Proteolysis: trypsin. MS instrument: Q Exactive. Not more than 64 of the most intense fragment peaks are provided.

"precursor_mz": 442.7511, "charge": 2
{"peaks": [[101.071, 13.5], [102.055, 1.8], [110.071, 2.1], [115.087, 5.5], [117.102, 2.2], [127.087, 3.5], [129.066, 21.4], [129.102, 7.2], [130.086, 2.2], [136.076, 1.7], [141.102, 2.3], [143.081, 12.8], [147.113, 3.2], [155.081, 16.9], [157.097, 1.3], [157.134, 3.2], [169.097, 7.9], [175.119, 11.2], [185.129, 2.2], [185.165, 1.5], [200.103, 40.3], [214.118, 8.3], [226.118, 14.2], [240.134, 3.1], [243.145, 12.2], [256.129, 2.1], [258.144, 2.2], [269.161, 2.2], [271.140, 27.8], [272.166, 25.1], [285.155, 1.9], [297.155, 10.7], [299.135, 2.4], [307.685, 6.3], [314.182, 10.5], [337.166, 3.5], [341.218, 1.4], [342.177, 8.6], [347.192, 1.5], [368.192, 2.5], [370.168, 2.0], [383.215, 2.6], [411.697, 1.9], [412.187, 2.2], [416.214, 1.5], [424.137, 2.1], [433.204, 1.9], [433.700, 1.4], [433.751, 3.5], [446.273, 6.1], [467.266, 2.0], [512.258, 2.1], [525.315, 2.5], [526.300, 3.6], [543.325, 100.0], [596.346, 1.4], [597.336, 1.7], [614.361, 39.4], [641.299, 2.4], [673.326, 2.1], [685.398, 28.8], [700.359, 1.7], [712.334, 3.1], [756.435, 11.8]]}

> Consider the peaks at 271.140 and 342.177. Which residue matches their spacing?
Observed difference: 71.037. Matching residue: alanine (A). Residue mass: 71.037.

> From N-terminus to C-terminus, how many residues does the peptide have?
A total of 10 residues.

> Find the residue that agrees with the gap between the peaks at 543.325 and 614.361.
Taking the difference yields 71.036, in agreement with alanine (A), residue mass 71.037.

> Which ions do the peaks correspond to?
175.119 is y1 +R, 446.273 is y4 +SAI, 543.325 is y5 +P, 272.166 is y5(2+), 614.361 is y6 +A, 307.685 is y6(2+), 685.398 is y7 +A, 756.435 is y8 +A, 129.066 is b2 +GA, 200.103 is b3 +A, 271.140 is b4 +A, 342.177 is b5 +A, 525.315 is y5-18, 526.300 is y5-17, 596.346 is y6-18, 597.336 is y6-17, 101.071 is a2, 243.145 is a4, 314.182 is a5, 115.087 is int AA-28, 141.102 is int AP-28, 143.081 is int AA, 157.134 is int AI-28, 169.097 is int AP, 185.129 is int AI, 214.118 is int AAA, 240.134 is int AAP, 256.129 is int APS, 285.155 is int AAAA

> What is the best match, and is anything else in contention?
GAAAAPSAIR [high, 99%]

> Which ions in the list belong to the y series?
y1, y4, y5, y6, y7 and y8.